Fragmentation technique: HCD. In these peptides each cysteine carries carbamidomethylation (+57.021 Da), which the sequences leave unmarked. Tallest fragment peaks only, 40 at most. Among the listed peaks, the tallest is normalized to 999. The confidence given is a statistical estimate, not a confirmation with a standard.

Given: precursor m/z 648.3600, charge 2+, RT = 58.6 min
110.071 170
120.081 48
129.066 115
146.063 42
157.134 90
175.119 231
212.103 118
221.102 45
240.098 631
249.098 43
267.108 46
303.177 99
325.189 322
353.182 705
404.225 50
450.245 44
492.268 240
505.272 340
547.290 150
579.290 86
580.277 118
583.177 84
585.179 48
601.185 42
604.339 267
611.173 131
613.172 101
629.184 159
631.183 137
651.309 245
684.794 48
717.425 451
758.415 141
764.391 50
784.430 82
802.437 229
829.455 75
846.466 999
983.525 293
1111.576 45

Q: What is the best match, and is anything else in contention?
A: ALQHELVTTQR (0.99)

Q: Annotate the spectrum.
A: 175.119: y1 +R | 303.177: y2 +Q | 404.225: y3 +T | 505.272: y4 +T | 604.339: y5 +V | 717.425: y6 +L | 846.466: y7 +E | 983.525: y8 +H | 492.268: y8++ | 1111.576: y9 +Q | 450.245: b4 | 579.290: b5 +E | 547.290: y9-H2O++ | 157.134: a2 | 249.098: HE-H2O internal | 267.108: HE internal | 110.071: imm. H

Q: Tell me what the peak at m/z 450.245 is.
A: m/z 450.245 represents b4, namely the first 4 residues (ALQH), charge 1+.

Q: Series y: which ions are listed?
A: y1, y2, y3, y4, y5, y6, y7, y8 and y9.

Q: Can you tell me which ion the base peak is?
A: m/z 846.466 is y7: the last 7 residues (ELVTTQR), charge 1+.

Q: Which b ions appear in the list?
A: b4 and b5.